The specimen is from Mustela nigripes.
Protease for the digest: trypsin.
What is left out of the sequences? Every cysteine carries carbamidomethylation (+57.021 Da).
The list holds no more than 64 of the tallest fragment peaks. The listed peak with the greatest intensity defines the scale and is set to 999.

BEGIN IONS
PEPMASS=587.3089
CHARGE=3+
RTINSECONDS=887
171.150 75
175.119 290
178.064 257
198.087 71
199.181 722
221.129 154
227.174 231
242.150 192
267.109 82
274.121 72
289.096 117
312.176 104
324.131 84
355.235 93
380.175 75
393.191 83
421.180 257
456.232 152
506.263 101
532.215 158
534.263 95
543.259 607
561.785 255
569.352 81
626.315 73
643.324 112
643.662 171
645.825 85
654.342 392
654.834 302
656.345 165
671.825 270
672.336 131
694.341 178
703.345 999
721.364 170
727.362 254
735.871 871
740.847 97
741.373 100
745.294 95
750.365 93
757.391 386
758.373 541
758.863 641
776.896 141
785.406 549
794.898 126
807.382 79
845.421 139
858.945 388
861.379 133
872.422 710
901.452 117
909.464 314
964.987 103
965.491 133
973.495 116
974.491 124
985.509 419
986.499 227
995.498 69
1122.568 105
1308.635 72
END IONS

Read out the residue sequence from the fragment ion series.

Given a precursor m/z of 587.3089 and a charge of 3+, the neutral mass equals 1758.905 Da.

y-ion series, C-terminus onward, starting at 19.018 (water plus a proton):
y1 175.119: +156.101 = R
y2 312.176: +137.057 = H
y4 456.232: +144.056 = perhaps G + S (order unknown)
y5 543.259: +87.027 = S
y6 656.345: +113.086 = L/I
y7 757.391: +101.046 = T
y8 872.422: +115.031 = D
y9 985.509: +113.087 = L/I
y10 1122.568: +137.059 = H
y ion 1308.635: +186.067 = perhaps W, or A + D, or E + G (order unknown)
The whole peptide (MH+) lies 451.28 above the last y ion, matching a gap (residues unknown)

Here is the b series, read from the N-terminus and starting from a proton (1.007):
b2 227.174: +226.167 = tentatively L/I + L/I
b3 355.235: +128.061 = Q

Across the two ladders, b 355.235 to the complement of y 1308.635: 97.05 = P

The steps fix [226.167 Da]QP[186.067 Da]HLDTLS[144.056 Da]HR, where a mass stands for residues that they leave open. Each L may be isoleucine.

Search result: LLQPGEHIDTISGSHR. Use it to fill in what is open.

LL weighs 226.168, for the gap of 226.167.
GE weighs 186.064, for the gap of 186.067.
GS weighs 144.053, for the gap of 144.056.
Total: 1758.901 Da calculated, 1758.905 Da from the precursor.

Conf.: very high
Fragment ions: 175.12 -> y1, 199.18 -> a2, 227.17 -> b2, 242.15 -> internal LQ, 267.11 -> internal EH, 312.18 -> y2, 324.13 -> internal GEH, 355.24 -> b3, 456.23 -> y4, 534.26 -> internal PGEHI, 543.26 -> y5, 561.79 -> y10++, 626.32 -> y11++, 645.83 -> y12-H2O++, 656.35 -> y6, 694.34 -> y13-H2O++, 703.35 -> y13++, 757.39 -> y7, 758.37 -> b7-NH3, 758.86 -> y14-NH3++, 872.42 -> y8, 985.51 -> y9, 986.50 -> b9-NH3, 1122.57 -> y10, 1308.64 -> y12